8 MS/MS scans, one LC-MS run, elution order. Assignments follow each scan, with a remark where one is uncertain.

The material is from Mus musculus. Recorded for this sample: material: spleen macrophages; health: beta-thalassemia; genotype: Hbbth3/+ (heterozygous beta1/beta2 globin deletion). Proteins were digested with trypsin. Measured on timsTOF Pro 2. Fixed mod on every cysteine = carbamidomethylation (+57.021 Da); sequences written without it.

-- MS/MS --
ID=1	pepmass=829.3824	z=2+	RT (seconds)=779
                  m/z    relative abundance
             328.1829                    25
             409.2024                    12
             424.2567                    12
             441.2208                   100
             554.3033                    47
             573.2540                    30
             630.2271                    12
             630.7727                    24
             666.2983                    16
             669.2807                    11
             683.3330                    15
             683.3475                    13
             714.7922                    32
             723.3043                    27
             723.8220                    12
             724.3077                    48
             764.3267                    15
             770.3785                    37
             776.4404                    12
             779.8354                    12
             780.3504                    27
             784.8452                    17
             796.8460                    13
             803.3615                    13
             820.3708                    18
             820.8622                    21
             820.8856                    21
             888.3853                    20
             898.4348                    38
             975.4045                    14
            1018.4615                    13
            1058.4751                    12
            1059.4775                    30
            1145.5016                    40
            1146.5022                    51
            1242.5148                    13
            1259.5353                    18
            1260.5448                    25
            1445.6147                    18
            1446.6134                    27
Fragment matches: 328.1829 = b3 | 441.2208 = y3 | 554.3033 = y4 | 573.2540 = y9++ | 669.2807 = b12-NH3++ | 683.3475 = y5 | 714.7922 = y12-NH3++ | 723.3043 = y12++ | 770.3785 = y6 | 779.8354 = y13++ | 820.3708 = p-H2O++ | 820.8622 = p-NH3++ | 888.3853 = b8 | 898.4348 = y7 | 975.4045 = b9 | 1058.4751 = y8 | 1145.5016 = y9 | 1146.5022 = y9 isotope | 1242.5148 = y10-NH3 | 1259.5353 = y10 | 1260.5448 = y10 isotope | 1445.6147 = y12 | 1446.6134 = y12 isotope
Potential peptides:
#1 VLDANSCQSELHER 99%
PTMs: only the fixed ones; Mass error: -1.4 ppm; Intensity explained: 68%; Backbone bonds with an ion: 11 of 13; Stretches of unproven order: H12-R14

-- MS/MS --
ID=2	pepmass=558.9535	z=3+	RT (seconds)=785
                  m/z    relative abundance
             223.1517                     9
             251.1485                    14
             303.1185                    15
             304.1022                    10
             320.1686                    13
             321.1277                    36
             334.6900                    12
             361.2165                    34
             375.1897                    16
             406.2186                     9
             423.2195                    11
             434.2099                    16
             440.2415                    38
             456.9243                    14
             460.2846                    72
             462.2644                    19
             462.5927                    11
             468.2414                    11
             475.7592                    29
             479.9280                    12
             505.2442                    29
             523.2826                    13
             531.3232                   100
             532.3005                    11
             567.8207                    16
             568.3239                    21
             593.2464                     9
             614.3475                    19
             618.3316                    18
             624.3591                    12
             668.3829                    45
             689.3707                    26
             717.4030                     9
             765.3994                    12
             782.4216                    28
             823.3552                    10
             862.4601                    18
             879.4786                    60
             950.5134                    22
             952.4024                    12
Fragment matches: 440.2415 = y7++ | 475.7592 = y8++ | 532.3005 = y9++ | 782.4216 = y15++ | 862.4601 = y7-NH3 | 879.4786 = y7 | 950.5134 = y8
Potential peptides:
#1 [-17.0265]-QPSSATGIAYDPLMLK 90%
PTMs: cyclisation to pyroglutamate on the N-terminus; Mass error: +3.1 ppm; Intensity explained: 23%; Backbone bonds with an ion: 4 of 15; Stretches of unproven order: P2-G7, Y10-K16

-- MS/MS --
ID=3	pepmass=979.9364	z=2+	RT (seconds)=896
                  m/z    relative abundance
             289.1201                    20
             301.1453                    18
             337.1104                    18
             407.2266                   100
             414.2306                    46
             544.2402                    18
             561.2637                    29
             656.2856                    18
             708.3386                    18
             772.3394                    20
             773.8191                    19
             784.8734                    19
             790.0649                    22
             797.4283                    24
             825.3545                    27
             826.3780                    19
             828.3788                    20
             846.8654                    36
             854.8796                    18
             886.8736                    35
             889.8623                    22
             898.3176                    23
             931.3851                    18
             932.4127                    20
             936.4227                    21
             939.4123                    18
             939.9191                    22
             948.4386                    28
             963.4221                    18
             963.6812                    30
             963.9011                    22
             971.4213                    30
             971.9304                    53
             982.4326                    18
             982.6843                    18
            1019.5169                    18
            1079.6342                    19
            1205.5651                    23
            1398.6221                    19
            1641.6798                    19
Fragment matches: 301.1453 = b3 | 407.2266 = y3 | 414.2306 = b4 | 544.2402 = b5-NH3 | 561.2637 = b5 | 826.3780 = y7 | 854.8796 = y15-CH4SO++ | 886.8736 = y15++ | 932.4127 = b8 | 936.4227 = y16++ | 971.4213 = p-NH3++ | 971.9304 = p-NH3++ isotope | 1398.6221 = y12 | 1641.6798 = y14-NH3
Potential peptides:
#1 SVNLM[+15.9949]EQNSNNSAM[+15.9949]PYK 99%
PTMs: oxidation on M5 and oxidation on M14; Mass error: +3.7 ppm; Intensity explained: 45%; Backbone bonds with an ion: 8 of 16; Stretches of unproven order: E6-N8, S9-N10, N11-M14, P15-K17

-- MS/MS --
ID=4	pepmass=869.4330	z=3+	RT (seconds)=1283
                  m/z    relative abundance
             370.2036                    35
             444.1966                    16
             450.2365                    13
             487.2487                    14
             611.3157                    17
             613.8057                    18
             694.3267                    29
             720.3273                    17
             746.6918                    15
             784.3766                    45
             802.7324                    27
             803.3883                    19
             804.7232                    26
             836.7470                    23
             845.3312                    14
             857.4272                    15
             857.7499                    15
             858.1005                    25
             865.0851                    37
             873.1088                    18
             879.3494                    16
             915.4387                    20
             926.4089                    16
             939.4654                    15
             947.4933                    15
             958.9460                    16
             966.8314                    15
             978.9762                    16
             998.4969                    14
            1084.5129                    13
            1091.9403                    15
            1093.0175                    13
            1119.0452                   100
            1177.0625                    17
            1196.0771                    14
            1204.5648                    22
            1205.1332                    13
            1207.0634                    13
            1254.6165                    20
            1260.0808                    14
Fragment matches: 370.2036 = b4 | 450.2365 = b5-NH3 | 694.3267 = b13++ | 784.3766 = y20+++ | 939.4654 = y16++ | 1084.5129 = b20-NH3++ | 1093.0175 = b20++ | 1119.0452 = y19++ | 1196.0771 = y21-NH3++ | 1204.5648 = y21++
Potential peptides:
#1 VVGNPFDSRTEQGPQVDETQFKK 60%

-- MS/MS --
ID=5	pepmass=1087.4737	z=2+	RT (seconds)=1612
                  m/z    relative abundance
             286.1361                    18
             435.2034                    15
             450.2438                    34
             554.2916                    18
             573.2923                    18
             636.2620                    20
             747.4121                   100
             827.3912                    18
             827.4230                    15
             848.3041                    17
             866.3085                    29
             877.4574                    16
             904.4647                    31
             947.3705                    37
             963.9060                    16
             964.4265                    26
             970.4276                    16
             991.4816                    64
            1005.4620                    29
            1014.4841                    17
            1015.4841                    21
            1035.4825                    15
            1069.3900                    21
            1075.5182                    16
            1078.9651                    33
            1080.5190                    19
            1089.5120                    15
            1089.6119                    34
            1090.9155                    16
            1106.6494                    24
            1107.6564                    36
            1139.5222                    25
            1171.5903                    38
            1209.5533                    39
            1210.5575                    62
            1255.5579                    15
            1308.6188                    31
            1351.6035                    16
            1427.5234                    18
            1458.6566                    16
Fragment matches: 286.1361 = int. DVA | 450.2438 = y3 | 636.2620 = b6 | 747.4121 = y6 | 848.3041 = b8-H2O | 866.3085 = b8 | 947.3705 = b9-H2O | 991.4816 = y8 | 1209.5533 = y10 | 1308.6188 = y11 | 1427.5234 = b13
Potential peptides:
#1 FTNASDDDVAM[+15.9949]DEPSLQFR 90%
PTMs: oxidation on M11; Mass error: +2.7 ppm; Intensity explained: 38%; Backbone bonds with an ion: 6 of 18; Stretches of unproven order: F1-D6, A10-M11, D12-E13, P14-L16, Q17-R19

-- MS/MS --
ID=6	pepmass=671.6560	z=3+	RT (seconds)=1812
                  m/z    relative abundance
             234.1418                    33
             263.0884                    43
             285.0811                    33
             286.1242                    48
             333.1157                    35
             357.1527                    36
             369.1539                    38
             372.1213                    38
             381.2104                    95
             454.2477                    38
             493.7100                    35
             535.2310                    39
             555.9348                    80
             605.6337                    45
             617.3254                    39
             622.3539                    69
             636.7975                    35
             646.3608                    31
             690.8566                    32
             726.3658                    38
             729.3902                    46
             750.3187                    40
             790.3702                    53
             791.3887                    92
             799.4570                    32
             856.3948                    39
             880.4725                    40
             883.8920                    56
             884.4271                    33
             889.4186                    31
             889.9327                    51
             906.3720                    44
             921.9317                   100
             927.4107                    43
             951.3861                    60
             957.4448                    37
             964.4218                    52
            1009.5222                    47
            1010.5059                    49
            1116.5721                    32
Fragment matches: 234.1418 = y2 | 381.2104 = y3 | 617.3254 = y11-NH3++ | 622.3539 = y5 | 791.3887 = y14++ | 856.3948 = y15-NH3++ | 889.9327 = y16-CH4SO++ | 921.9317 = y16++ | 957.4448 = y17++
Potential peptides:
#1 VANM[+15.9949]MAEGGKEWAQIFSK 80%
#2 VANMM[+15.9949]AEGGKEWAQIFSK 5%

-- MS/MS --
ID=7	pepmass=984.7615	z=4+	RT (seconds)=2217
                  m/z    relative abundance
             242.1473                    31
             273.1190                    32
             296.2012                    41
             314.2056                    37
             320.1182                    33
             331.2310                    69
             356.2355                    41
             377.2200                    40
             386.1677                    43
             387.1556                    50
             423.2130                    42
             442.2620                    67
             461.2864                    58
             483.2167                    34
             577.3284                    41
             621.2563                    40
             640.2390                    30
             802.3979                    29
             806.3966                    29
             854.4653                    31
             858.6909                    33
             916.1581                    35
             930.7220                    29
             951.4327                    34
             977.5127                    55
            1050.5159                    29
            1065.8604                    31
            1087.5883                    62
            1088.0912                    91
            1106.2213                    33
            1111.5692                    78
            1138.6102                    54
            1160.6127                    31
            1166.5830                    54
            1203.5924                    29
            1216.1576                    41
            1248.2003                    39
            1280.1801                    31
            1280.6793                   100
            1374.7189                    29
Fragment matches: 296.2012 = b3-H2O | 314.2056 = b3 | 442.2620 = b4 | 806.3966 = b8 | 1087.5883 = y20++ | 1088.0912 = y20++ isotope | 1216.1576 = y23++ | 1280.1801 = y24++
Potential peptides:
#1 SLLQYGGSANAESVQGVTPLHLAAQEGHTEM[+15.9949]VALLLSK 60%

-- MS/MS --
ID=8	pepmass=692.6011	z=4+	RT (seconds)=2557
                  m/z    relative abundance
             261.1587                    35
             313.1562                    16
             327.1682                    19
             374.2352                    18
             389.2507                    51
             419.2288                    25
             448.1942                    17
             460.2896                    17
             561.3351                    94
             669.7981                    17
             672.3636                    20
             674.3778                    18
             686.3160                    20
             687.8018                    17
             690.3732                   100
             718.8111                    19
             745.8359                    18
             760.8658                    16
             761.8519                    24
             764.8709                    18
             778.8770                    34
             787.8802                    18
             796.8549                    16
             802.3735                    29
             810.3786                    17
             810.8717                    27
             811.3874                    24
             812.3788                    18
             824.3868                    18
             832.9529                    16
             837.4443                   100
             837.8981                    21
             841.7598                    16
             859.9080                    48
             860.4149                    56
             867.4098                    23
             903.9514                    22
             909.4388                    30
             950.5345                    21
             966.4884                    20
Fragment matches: 261.1587 = int. LF | 389.2507 = y3 | 419.2288 = y7++ | 460.2896 = y4 | 561.3351 = y5 | 672.3636 = y6-H2O | 690.3732 = y6 | 810.3786 = b14++ | 837.4443 = y7 | 859.9080 = b15++ | 860.4149 = b15++ isotope | 909.4388 = b16++ | 950.5345 = y8
Potential peptides:
#1 IKEDEDDKTVM[+15.9949]DLAVVLFETATLR 90%
PTMs: oxidation on M11; Mass error: -8.8 ppm; Intensity explained: 53%; Backbone bonds with an ion: 8 of 23; Stretches of unproven order: I1-A14, T22-R24